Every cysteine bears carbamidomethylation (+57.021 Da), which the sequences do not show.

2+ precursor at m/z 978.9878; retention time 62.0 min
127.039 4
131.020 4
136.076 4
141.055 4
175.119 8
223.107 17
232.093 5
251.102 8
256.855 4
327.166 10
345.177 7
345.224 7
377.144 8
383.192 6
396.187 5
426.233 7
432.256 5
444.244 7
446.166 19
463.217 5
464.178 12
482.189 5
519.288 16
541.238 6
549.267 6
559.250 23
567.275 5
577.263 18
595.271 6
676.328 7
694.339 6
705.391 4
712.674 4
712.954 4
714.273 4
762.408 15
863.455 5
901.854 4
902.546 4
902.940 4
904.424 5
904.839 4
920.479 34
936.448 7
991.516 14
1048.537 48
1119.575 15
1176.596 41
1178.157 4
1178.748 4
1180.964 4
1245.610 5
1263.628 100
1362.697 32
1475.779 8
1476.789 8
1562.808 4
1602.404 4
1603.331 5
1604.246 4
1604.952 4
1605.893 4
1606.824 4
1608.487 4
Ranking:
* SYSGSLVSGAGAGTGSVSSGLR (0.99)
Elemental formula: C80H133N25O32; Monoisotopic mass: 1955.9548 Da; Precursor mass error: +3.2 ppm; Source protein: Replication protein A subunit (A0A0F7ST61); Protein positions: 419-440; Species: Phaffia rhodozyma; Measured neutral mass: 1955.961 Da; Order taken from the database: S1-Y2, S3-G4, S16-V17, G20-L21
Ion assignments:
127.039 4 ?
131.020 4 ?
136.076 4 imm Y
141.055 4 ?
175.119 8 y1+
223.107 17 a2+
232.093 5 internal SGS
251.102 8 b2+
256.855 4 ?
327.166 10 ?
345.177 7 internal SGSL
345.224 7 y3+
377.144 8 b4-H2O+
383.192 6 ?
396.187 5 ?
426.233 7 ?
432.256 5 y4+
444.244 7 ?
446.166 19 ?
463.217 5 ?
464.178 12 b5-H2O+
482.189 5 b5+
519.288 16 y5+
541.238 6 ?
549.267 6 ?
559.250 23 ?
567.275 5 a6+
577.263 18 b6-H2O+
595.271 6 b6+
676.328 7 b7-H2O+
694.339 6 b7+
705.391 4 y7+
712.674 4 ?
712.954 4 ?
714.273 4 ?
762.408 15 y8+
863.455 5 y9+
901.854 4 ?
902.546 4 ?
902.940 4 ?
904.424 5 ?
904.839 4 ?
920.479 34 y10+
936.448 7 ?
991.516 14 y11+
1048.537 48 y12+
1119.575 15 y13+
1176.596 41 y14+
1178.157 4 ?
1178.748 4 ?
1180.964 4 ?
1245.610 5 y15-H2O+
1263.628 100 y15+
1362.697 32 y16+
1475.779 8 y17+
1476.789 8 y17+ isotope
1562.808 4 y18+
1602.404 4 ?
1603.331 5 ?
1604.246 4 ?
1604.952 4 ?
1605.893 4 ?
1606.824 4 ?
1608.487 4 ?

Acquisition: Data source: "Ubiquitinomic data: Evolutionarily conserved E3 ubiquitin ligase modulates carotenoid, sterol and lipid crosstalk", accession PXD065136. The biological material was derived from Phaffia rhodozyma. Recorded for this sample: strain: CBS 6938; material: cells; time: 12 h culture; extract: K-ε-GG ubiquitin remnant peptide enrichment. Peptides were generated by digestion with trypsin. Instrument used: Q Exactive HF-X. Fragmentation used: HCD.